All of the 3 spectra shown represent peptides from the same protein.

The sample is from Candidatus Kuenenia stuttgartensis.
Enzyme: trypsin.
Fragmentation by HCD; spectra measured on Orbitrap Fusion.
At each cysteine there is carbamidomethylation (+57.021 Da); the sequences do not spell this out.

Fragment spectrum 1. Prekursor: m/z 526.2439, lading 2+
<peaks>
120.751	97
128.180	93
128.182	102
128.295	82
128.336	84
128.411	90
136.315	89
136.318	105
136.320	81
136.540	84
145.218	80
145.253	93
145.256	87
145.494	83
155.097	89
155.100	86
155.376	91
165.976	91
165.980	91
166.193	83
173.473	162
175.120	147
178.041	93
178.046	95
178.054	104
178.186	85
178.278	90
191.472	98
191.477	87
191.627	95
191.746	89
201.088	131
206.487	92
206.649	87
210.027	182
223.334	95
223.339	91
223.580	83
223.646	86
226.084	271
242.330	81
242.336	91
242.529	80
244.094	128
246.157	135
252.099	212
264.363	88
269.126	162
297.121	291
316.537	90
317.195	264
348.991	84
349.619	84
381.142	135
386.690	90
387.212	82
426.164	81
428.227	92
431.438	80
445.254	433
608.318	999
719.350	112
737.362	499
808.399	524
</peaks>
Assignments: 608.318 = y5; 808.399 = y7; 737.362 = y6; 445.254 = y4; 297.121 = b3-H2O; 226.084 = b2-H2O; 317.195 = y3; 175.120 = y1; 246.157 = y2; 201.088 = int AE; 244.094 = b2; 719.350 = y6-H2O; 428.227 = y4-NH3; 426.164 = b4-H2O
Rank 1: ENAEYQAAR
Match probability: 99%
Alternatives: nothing close

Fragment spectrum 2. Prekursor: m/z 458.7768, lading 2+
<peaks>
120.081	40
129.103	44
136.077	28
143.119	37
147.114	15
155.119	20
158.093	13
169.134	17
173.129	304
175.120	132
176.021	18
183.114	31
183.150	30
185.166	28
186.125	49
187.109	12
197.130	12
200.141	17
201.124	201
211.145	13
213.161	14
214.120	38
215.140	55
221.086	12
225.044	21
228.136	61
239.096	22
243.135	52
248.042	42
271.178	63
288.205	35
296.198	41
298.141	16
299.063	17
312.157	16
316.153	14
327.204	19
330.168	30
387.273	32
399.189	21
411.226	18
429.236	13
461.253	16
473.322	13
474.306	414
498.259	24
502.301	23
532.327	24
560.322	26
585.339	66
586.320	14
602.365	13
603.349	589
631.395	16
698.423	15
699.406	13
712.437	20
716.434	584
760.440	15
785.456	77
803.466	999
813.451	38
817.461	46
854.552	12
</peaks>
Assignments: 803.466 = y7; 603.349 = y5; 716.434 = y6; 474.306 = y4; 173.129 = a2; 201.124 = b2; 175.120 = y1; 785.456 = y7-H2O; 585.339 = y5-H2O; 271.178 = y2-NH3; 215.140 = int IE-CO; 243.135 = int IE; 296.198 = b3-H2O; 288.205 = y2; 387.273 = y3; 183.114 = b2-H2O; 330.168 = int SIE; 185.166 = int VI-CO; 298.141 = int ESV-H2O; 312.157 = int SIE-H2O; 698.423 = y6-H2O; 213.161 = int VI; 586.320 = y5-NH3; 316.153 = int ESV; 699.406 = y6-NH3; 158.093 = y1-NH3; 429.236 = int IESV; 187.109 = int SV
Rank 1: ISIESVIR
Match probability: 99%
Alternatives: nothing close

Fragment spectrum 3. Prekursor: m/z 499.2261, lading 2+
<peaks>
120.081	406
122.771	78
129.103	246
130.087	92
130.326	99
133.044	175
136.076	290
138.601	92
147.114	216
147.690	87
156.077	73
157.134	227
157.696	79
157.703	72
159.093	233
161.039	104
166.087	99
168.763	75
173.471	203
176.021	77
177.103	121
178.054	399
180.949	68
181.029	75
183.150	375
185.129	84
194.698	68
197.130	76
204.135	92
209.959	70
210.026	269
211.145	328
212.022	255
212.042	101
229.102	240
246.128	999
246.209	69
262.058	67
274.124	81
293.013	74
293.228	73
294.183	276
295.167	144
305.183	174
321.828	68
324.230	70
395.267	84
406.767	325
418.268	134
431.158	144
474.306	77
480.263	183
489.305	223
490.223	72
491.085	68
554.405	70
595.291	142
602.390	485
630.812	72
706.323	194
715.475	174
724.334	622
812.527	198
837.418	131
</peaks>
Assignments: 246.128 = a2; 724.334 = y5; 120.081 = imm. F; 294.183 = y2; 129.103 = y1-H2O; 159.093 = imm. W; 147.114 = y1; 706.323 = y5-H2O; 480.263 = y3; 133.044 = a1; 431.158 = int EDW; 595.291 = y4; 837.418 = y6; 130.087 = y1-NH3; 274.124 = b2; 490.223 = parent-H2O(2+)
Rank 1: CIEDWFK
Match probability: 99%
Alternatives: nothing close

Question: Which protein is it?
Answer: Transcription elongation factor GreA (greA, Q1PYP5, Kuenenia stuttgartiensis).

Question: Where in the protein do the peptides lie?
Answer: CIEDWFK (553-559), ISIESVIR (560-567), ENAEYQAAR (627-635).

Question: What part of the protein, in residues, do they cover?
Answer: The protein has 741 residues and they cover 24 of them (3%).